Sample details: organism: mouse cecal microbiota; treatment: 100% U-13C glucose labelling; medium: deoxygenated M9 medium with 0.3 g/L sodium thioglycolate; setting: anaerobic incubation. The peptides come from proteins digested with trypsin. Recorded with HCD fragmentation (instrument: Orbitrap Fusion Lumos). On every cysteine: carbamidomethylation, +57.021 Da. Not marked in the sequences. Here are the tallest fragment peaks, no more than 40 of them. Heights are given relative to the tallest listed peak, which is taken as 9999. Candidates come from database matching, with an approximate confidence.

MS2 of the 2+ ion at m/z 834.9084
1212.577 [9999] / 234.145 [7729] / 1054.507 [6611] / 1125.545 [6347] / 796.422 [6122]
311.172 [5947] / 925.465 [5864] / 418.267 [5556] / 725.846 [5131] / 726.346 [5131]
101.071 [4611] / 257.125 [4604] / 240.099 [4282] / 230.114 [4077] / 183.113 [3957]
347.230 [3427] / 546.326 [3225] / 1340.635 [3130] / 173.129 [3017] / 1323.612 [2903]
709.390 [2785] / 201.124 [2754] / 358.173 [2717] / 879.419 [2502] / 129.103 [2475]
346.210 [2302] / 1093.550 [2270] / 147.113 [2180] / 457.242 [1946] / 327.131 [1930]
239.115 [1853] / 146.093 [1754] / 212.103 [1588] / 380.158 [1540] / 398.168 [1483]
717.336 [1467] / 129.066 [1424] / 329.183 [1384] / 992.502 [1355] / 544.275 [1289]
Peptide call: VTQQSAEESYQALSK
How sure: 99%
Molecular formula: C70H113N19O28 | Mass error: +1.2 ppm | Backbone bonds with an ion: 13 of 14 | Measured neutral mass: 1667.802 Da | Residues whose order the peaks leave open: V1-T2
What each peak is:
ion	m/z
y11	1212.577
y2	234.145
y9	1054.507
y10	1125.545
y7	796.422
b3-H2O	311.172
y8	925.465
y4	418.267
y13-H2O(2+)	725.846
b7-H2O	726.346
imm. Q	101.071
internal-QQ	257.125
internal-TQ	230.114
b2-H2O	183.113
y3	347.230
y5	546.326
y12	1340.635
a2	173.129
y12-NH3	1323.612
y6	709.390
b2	201.124
internal-TQQ	358.173
y1-H2O	129.103
y1	147.113
b4	457.242
internal-TQ-H2O	212.103
b3	329.183
b5	544.275